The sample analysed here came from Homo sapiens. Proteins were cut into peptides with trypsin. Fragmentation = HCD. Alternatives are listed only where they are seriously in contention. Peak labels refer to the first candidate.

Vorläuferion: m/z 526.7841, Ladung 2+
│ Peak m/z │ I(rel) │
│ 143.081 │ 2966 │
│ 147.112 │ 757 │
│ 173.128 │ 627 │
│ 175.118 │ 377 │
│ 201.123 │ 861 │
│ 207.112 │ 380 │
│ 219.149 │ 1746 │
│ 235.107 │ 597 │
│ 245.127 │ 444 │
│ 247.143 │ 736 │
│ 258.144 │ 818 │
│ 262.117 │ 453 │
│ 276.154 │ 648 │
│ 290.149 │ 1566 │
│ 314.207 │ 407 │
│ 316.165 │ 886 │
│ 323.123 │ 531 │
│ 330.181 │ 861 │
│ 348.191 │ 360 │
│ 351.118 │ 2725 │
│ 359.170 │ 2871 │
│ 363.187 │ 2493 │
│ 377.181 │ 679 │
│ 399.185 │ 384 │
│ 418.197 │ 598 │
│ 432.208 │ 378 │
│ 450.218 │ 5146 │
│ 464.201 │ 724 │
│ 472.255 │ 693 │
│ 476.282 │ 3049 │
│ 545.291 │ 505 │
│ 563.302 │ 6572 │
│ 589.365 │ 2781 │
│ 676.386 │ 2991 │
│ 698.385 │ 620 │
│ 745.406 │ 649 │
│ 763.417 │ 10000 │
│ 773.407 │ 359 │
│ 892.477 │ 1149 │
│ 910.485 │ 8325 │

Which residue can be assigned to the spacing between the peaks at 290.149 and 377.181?
Spacing 87.032 -> serine (S), residue mass 87.032.

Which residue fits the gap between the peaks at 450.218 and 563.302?
The distance between the peaks is 113.084, which fits the residue mass of leucine or isoleucine (L/I), 113.084.

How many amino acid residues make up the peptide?
Its length is 9 residues.

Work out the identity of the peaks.
- 147.112: y1 +K
- 276.154: y2 +E
- 363.187: y3 +S
- 450.218: y4 +S
- 563.302: y5 +I
- 676.386: y6 +I
- 763.417: y7 +S
- 910.485: y8 +F
- 143.081: b1 +[Carbamyl]-V
- 290.149: b2 +F
- 377.181: b3 +S
- 258.144: y2-H2O
- 432.208: y4-H2O
- 545.291: y5-H2O
- 330.181: y6-NH3++
- 745.406: y7-H2O
- 892.477: y8-H2O
- 359.170: b3-H2O
- 472.255: b4-H2O
- 173.128: SI-CO internal
- 201.123: SI internal
- 207.112: FS-CO internal
- 235.107: FS internal
- 314.207: SII internal
- 348.191: FSI internal

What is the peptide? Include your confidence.
1. [Carbamyl]-VFSIISSEK	99%

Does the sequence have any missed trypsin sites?
It has none.

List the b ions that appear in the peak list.
b1, b2 and b3.

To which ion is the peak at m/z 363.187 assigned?
The identity of the m/z 363.187 peak is y3: the last 3 residues (SEK), charge 1+.